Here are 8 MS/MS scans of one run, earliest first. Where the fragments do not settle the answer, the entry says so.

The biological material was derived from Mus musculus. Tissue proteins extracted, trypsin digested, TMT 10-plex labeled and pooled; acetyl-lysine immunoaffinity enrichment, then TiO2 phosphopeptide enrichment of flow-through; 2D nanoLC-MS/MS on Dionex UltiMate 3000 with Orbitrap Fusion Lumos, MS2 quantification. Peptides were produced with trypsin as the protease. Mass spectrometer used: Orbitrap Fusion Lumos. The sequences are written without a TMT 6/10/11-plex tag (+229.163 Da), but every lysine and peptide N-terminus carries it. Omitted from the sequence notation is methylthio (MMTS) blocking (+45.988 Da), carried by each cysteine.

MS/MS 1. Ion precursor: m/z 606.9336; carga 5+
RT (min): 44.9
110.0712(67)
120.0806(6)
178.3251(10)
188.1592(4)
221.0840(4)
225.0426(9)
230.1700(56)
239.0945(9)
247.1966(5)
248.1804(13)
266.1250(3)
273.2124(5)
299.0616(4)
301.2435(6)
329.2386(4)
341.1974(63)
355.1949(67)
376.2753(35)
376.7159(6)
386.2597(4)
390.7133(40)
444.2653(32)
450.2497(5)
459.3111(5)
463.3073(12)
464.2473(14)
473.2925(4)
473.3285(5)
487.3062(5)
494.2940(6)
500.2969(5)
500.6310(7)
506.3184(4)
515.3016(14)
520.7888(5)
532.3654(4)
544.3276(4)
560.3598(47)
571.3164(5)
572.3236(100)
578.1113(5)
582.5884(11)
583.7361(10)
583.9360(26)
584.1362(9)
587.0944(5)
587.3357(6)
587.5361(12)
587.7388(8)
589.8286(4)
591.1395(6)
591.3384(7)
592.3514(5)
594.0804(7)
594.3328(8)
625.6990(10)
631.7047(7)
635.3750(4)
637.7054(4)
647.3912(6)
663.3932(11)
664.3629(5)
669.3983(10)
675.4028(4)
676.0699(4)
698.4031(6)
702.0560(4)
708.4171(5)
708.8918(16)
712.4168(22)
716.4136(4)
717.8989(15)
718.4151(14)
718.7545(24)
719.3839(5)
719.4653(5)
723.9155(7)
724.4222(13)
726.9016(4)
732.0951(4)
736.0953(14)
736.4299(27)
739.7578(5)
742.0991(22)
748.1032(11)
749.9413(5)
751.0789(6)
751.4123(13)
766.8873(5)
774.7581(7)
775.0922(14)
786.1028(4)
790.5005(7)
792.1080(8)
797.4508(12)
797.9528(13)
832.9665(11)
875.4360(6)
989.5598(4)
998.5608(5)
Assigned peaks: 376.2753 (y1), 463.3073 (y2), 560.3598 (y3), 647.3912 (y4), 766.8873 (y12²⁺), 664.3629 (y14³⁺), 702.0560 (y15³⁺), 751.0789 (y16³⁺), 774.7581 (y17³⁺), 329.2386 (b1), 444.2653 (b2), 515.3016 (b3), 572.3236 (b4), 355.1949 (b5²⁺), 390.7133 (b6²⁺), 464.2473 (b7²⁺), 520.7888 (b8²⁺), 571.3164 (b9²⁺), 749.9413 (b10²⁺), 500.2969 (b10³⁺), 739.7578 (b17³⁺), 716.4136 (y5-H3PO4), 717.8989 (y12-H3PO4²⁺), 301.2435 (a1), 487.3062 (a3), 544.3276 (a4), 587.3357 (precursor-H3PO4⁵⁺), 266.1250 (internal AGH), 459.3111 (internal TK), 719.4653 (internal FLTK), 110.0712 (H immonium), 120.0806 (F immonium), 230.1700 (intact tag), 500.6310 (b10³⁺ iso1), 587.5361 (precursor-H3PO4⁵⁺ iso1), 587.7388 (precursor-H3PO4⁵⁺ iso2), 751.4123 (y16³⁺ iso1), 775.0922 (y17³⁺ iso1)
Top hit: VDAGHAFLTKPPAREPAS(ph)SPSK
Reliability: 0.85
Could also be: VDAGHAFLTKPPAREPASS(ph)PSK, 0.15
Positional isomers that this scan does not fully resolve.
Mods: phosphorylation on S18 | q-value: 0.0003 | Taxon: Mus musculus | Precursor neutral mass: 3029.632 Da

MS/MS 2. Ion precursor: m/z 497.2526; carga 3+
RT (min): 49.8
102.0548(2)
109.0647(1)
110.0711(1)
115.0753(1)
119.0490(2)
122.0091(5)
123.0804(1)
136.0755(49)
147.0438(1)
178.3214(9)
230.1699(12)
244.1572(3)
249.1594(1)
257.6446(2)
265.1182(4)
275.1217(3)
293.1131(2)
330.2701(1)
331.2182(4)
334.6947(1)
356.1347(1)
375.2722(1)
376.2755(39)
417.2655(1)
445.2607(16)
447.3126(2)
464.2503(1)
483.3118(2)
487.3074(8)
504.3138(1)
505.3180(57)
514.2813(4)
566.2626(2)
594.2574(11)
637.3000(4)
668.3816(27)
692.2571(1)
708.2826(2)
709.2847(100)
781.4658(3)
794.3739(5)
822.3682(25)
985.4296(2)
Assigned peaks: 376.2755 (y1), 505.3180 (y2), 668.3816 (y3), 334.6947 (y3²⁺), 781.4658 (y4), 331.2182 (b1), 445.2607 (b2), 594.2574 (b3), 709.2847 (b4), 822.3682 (b5), 985.4296 (b6), 487.3074 (y2-H2O), 244.1572 (y2-H2O²⁺), 692.2571 (b4-NH3), 417.2655 (a2), 566.2626 (a3), 794.3739 (a5), 265.1182 (internal YE-CO), 293.1131 (internal YE), 102.0548 (E immonium), 136.0755 (Y immonium), 230.1699 (intact tag)
Top hit: TNCDLYEK
Reliability: 0.99
Could also be: n/a
Mods: only the fixed ones | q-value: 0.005 | Taxon: Mus musculus | Precursor neutral mass: 1488.736 Da

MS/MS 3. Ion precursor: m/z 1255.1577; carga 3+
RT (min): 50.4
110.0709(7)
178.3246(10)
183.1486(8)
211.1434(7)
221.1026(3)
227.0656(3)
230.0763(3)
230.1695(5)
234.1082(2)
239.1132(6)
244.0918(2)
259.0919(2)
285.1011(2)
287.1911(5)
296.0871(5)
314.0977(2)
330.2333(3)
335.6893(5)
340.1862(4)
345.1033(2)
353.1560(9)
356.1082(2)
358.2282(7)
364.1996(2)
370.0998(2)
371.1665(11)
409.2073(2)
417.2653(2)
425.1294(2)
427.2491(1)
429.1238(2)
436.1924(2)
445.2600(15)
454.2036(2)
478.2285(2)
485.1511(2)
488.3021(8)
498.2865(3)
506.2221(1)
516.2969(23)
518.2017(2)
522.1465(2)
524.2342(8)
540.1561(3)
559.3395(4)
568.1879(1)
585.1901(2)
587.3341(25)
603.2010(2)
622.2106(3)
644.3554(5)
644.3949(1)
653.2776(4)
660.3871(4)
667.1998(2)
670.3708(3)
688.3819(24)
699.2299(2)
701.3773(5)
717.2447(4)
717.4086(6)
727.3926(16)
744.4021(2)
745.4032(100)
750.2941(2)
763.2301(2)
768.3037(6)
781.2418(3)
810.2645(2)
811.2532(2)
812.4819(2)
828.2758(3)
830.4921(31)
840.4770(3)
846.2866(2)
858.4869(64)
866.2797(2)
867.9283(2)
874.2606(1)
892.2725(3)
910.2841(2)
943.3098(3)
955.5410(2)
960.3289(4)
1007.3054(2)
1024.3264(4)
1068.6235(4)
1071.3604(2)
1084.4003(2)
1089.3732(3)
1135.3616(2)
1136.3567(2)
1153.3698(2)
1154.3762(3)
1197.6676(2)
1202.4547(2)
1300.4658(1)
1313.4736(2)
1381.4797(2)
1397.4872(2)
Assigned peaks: 234.1082 (y2), 371.1665 (y3), 518.2017 (y4), 667.1998 (y5), 781.2418 (y6), 910.2841 (y7), 1024.3264 (y8), 1153.3698 (y9), 1381.4797 (y11), 287.1911 (b1), 358.2282 (b2), 445.2600 (b3), 516.2969 (b4), 587.3341 (b5), 688.3819 (b6), 745.4032 (b7), 858.4869 (b8), 955.5410 (b9), 1068.6235 (b10), 1197.6676 (b11), 353.1560 (y3-H2O), 454.2036 (y4-CH4SO), 603.2010 (y5-CH4SO), 717.2447 (y6-CH4SO), 763.2301 (y6-H2O), 846.2866 (y7-CH4SO), 892.2725 (y7-H2O), 960.3289 (y8-CH4SO), 1007.3054 (y8-NH3), 1089.3732 (y9-CH4SO), 1135.3616 (y9-H2O), 568.1879 (y9-H2O²⁺), 1202.4547 (y10-CH4SO), 427.2491 (b3-H2O), 498.2865 (b4-H2O), 670.3708 (b6-H2O), 727.3926 (b7-H2O), 840.4770 (b8-H2O), 330.2333 (a2), 417.2653 (a3), 488.3021 (a4), 559.3395 (a5), 660.3871 (a6), 717.4086 (a7), 830.4921 (a8), 183.1486 (internal IP-CO), 211.1434 (internal IP), 221.1026 (internal HT-H2O), 230.0763 (internal ND), 239.1132 (internal HT), 244.0918 (internal EN), 285.1011 (internal M(ox)H), 340.1862 (internal PLE), 345.1033 (internal DND), 622.2106 (internal PLES(ph)D), 110.0709 (H immonium), 230.1695 (intact tag), 1136.3567 (y9-H2O iso1)
Top hit: GASAATGIPLES(ph)DEDSNDNDNDLENENCM(ox)HTN
Reliability: 0.50
Could also be: GASAATGIPLESDEDS(ph)NDNDNDLENENCM(ox)HTN, 0.45
Positional isomers that this scan does not fully resolve.
Taxon: Mus musculus | Precursor neutral mass: 3762.451 Da

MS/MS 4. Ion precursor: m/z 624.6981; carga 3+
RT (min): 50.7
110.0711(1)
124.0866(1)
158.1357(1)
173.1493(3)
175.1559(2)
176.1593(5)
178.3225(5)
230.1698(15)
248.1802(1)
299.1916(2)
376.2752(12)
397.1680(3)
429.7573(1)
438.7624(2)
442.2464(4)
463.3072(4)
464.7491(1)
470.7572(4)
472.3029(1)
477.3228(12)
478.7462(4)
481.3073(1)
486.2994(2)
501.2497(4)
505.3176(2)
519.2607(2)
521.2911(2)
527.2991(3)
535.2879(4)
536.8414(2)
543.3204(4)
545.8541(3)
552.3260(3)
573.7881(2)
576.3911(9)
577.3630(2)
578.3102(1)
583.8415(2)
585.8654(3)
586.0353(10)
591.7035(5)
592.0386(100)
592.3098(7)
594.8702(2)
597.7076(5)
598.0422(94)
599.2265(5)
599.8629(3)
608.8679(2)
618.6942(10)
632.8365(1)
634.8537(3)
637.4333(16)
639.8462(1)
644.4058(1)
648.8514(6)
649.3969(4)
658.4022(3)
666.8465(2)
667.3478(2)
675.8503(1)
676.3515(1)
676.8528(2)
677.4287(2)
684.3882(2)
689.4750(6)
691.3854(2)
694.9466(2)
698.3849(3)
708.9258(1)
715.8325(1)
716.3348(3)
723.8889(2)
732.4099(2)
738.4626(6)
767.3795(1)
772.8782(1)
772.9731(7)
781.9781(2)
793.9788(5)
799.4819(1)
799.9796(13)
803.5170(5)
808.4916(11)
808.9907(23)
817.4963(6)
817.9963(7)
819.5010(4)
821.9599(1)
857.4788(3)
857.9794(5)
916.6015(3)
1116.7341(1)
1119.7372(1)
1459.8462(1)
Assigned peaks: 376.2752 (y1), 477.3228 (y2), 576.3911 (y3), 689.4750 (y4), 803.5170 (y5), 916.6015 (y6), 637.4333 (y7²⁺), 694.9466 (y8²⁺), 738.4626 (y9²⁺), 397.1680 (b1), 599.2265 (b3), 478.7462 (b4²⁺), 535.2879 (b5²⁺), 592.3098 (b6²⁺), 648.8514 (b7²⁺), 698.3849 (b8²⁺), 501.2497 (b3-H3PO4), 429.7573 (b4-H3PO4²⁺), 486.2994 (b5-H3PO4²⁺), 543.3204 (b6-H3PO4²⁺), 599.8629 (b7-H3PO4²⁺), 639.8462 (b7-H2O²⁺), 649.3969 (b8-H3PO4²⁺), 592.0386 (precursor-H3PO4³⁺), 618.6942 (precursor-H2O³⁺), 230.1698 (intact tag)
Top hit: S(ph)SDKLNLVTK
Reliability: 0.98
Could also be: n/a
Mods: phosphorylation on S1 | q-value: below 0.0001 | Taxon: Mus musculus | Precursor neutral mass: 1871.072 Da

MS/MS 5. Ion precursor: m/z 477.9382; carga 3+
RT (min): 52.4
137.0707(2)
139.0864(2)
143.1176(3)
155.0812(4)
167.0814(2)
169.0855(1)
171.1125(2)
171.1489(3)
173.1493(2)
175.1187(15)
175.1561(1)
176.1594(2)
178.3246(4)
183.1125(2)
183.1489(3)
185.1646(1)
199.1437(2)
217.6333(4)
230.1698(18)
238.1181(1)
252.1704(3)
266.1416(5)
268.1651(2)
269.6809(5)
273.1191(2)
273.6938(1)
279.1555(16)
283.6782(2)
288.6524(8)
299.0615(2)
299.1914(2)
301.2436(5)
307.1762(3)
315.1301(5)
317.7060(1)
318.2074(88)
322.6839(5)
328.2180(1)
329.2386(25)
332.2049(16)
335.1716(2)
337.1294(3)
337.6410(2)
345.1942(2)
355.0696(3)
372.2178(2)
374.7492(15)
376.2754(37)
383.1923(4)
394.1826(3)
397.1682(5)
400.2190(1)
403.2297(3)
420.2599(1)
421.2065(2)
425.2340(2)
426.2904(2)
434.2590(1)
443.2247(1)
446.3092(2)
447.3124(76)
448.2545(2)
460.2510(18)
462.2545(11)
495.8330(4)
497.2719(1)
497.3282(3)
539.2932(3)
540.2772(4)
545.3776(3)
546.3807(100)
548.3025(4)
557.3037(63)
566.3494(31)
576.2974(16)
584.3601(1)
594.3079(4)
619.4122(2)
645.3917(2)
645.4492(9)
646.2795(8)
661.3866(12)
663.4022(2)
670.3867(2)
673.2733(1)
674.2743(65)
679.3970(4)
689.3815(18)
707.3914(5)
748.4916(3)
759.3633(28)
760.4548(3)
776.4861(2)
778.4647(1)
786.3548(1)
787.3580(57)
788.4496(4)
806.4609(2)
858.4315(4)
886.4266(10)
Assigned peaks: 376.2754 (y1), 447.3124 (y2), 546.3807 (y3), 273.6938 (y3²⁺), 645.4492 (y4), 397.1682 (b1), 674.2743 (b3), 787.3580 (b4), 886.4266 (b5), 462.2545 (b2-H3PO4), 576.2974 (b3-H3PO4), 689.3815 (b4-H3PO4), 788.4496 (b5-H3PO4), 646.2795 (a3), 759.3633 (a4), 858.4315 (a5), 143.1176 (internal VA-CO), 171.1125 (internal VA), 171.1489 (internal VV-CO), 199.1437 (internal VV), 230.1698 (intact tag)
Top hit: S(ph)YNLVVAK
Reliability: 0.99
Could also be: n/a
Mods: phosphorylation on S1 | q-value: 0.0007 | Taxon: Mus musculus | Precursor neutral mass: 1430.793 Da

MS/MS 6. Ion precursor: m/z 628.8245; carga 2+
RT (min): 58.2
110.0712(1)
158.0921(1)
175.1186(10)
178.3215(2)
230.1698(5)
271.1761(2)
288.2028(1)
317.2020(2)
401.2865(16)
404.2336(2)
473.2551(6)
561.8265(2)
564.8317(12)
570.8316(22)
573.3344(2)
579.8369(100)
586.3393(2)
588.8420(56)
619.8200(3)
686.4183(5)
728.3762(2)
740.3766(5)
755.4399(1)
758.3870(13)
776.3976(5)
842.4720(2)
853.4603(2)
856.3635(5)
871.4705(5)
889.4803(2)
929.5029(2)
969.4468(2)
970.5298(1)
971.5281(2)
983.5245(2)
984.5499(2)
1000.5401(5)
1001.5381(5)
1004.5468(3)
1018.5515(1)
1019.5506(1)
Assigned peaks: 175.1186 (y1), 288.2028 (y2), 401.2865 (y3), 573.3344 (y5), 686.4183 (y6), 317.2020 (b1), 404.2336 (b2), 856.3635 (b6), 969.4468 (b7), 158.0921 (y1-NH3), 271.1761 (y2-NH3), 755.4399 (y7-H3PO4), 842.4720 (y8-H3PO4), 473.2551 (b3-H3PO4), 586.3393 (b4-H3PO4), 758.3870 (b6-H3PO4), 871.4705 (b7-H3PO4), 984.5499 (b8-H3PO4), 579.8369 (precursor-H3PO4²⁺), 619.8200 (precursor-H2O²⁺), 230.1698 (intact tag)
Top hit: SSS(ph)LGDLLR
Reliability: 0.98
Could also be: n/a
Mods: phosphorylation on S3 | Taxon: Mus musculus | Precursor neutral mass: 1255.634 Da

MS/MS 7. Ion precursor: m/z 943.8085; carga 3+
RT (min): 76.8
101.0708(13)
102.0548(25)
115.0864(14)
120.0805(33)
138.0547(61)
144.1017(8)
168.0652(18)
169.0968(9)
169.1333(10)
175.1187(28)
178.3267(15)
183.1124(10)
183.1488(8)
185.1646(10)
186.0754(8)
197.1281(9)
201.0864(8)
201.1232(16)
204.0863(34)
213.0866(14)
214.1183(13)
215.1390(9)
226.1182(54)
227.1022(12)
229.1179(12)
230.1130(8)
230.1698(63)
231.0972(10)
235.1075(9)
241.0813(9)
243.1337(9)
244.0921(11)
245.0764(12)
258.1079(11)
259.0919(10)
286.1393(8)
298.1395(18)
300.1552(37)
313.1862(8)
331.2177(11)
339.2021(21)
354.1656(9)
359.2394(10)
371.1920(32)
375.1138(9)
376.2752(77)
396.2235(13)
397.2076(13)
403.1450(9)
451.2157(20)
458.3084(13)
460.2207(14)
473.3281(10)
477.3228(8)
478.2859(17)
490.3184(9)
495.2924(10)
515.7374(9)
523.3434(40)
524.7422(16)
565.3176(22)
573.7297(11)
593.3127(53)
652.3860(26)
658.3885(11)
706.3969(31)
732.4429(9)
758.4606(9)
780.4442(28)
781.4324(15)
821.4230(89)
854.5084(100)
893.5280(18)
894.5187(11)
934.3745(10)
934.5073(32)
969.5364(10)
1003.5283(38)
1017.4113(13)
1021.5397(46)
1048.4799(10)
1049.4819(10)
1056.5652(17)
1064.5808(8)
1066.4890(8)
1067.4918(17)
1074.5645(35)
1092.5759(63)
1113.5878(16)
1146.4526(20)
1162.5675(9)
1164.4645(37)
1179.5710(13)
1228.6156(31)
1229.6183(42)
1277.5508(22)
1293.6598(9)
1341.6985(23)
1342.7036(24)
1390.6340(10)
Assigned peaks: 175.1187 (y1), 359.2394 (y3), 458.3084 (y4), 658.3885 (y6), 854.5084 (y8), 969.5364 (y9), 1056.5652 (y10), 1113.5878 (y11), 331.2177 (b1), 478.2859 (b2), 565.3176 (b3), 934.3745 (b6), 1164.4645 (b8), 1277.5508 (b9), 1390.6340 (b10), 1017.4113 (b7-H2O), 1066.4890 (b8-H3PO4), 1146.4526 (b8-H2O), 1179.5710 (b9-H3PO4), 300.1552 (internal VAE), 371.1920 (internal AEVA), 397.2076 (internal PVAE), 102.0548 (E immonium), 120.0805 (F immonium), 230.1698 (intact tag)
Top hit: TFSS(ph)SDTELLVLNGSDPVAEVAIR
Reliability: 0.70
Could also be: TFSSS(ph)DTELLVLNGSDPVAEVAIR, 0.30
Positional isomers that this scan does not fully resolve.
Taxon: Mus musculus | Precursor neutral mass: 2828.404 Da

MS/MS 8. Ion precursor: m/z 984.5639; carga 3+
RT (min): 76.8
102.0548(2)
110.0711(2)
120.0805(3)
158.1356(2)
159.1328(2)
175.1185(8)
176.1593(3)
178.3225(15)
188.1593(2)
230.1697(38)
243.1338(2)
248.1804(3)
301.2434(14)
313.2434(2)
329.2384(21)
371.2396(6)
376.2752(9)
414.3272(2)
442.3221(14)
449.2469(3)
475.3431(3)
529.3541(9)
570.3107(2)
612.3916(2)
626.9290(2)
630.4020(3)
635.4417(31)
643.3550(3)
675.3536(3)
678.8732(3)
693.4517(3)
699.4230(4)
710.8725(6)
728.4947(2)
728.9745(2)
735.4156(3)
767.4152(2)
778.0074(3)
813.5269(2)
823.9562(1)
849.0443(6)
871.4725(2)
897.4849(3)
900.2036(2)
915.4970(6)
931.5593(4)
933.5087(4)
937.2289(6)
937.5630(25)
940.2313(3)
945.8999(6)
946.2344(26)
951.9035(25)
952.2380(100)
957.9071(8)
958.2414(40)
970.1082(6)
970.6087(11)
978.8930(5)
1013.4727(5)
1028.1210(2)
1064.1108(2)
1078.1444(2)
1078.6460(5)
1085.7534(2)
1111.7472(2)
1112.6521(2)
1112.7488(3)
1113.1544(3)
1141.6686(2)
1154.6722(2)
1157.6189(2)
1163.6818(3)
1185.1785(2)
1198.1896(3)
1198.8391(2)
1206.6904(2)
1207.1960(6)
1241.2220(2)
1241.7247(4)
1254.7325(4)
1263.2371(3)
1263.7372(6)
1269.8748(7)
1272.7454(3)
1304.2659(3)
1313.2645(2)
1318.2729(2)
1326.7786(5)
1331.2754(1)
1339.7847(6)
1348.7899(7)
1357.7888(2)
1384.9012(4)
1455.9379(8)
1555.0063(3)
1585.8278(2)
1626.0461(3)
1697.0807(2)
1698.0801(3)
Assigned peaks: 175.1185 (y1), 371.2396 (y3), 728.4947 (y4), 1085.7534 (y5), 1198.8391 (y6), 1269.8748 (y7), 635.4417 (y7²⁺), 1384.9012 (y8), 1455.9379 (y9), 1555.0063 (y10), 778.0074 (y10²⁺), 1626.0461 (y11), 813.5269 (y11²⁺), 1697.0807 (y12), 849.0443 (y12²⁺), 970.1082 (y14²⁺), 1078.1444 (y16²⁺), 329.2384 (b1), 442.3221 (b2), 529.3541 (b3), 630.4020 (b4), 1013.4727 (b7), 626.9290 (y7-NH3²⁺), 1112.6521 (y17-H3PO4²⁺), 1206.6904 (y19-H3PO4²⁺), 1263.2371 (y20-H3PO4²⁺), 612.3916 (b4-H2O), 699.4230 (b5-H3PO4), 915.4970 (b7-H3PO4), 1157.6189 (b9-H3PO4), 301.2434 (a1), 414.3272 (a2), 951.9035 (precursor-H3PO4³⁺), 978.8930 (precursor-NH3³⁺), 102.0548 (E immonium), 230.1697 (intact tag), 970.6087 (y14²⁺ iso1), 1078.6460 (y16²⁺ iso1), 1113.1544 (y17-H3PO4²⁺ iso1), 1207.1960 (y19-H3PO4²⁺ iso1), 1263.7372 (y20-H3PO4²⁺ iso1), 1698.0801 (y12 iso1)
Top hit: VLSTS(ph)TDLEAAVADALKKPVR
Reliability: 0.95
Could also be: n/a
Mods: phosphorylation on S5 | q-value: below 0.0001 | Taxon: Mus musculus | Precursor neutral mass: 2950.670 Da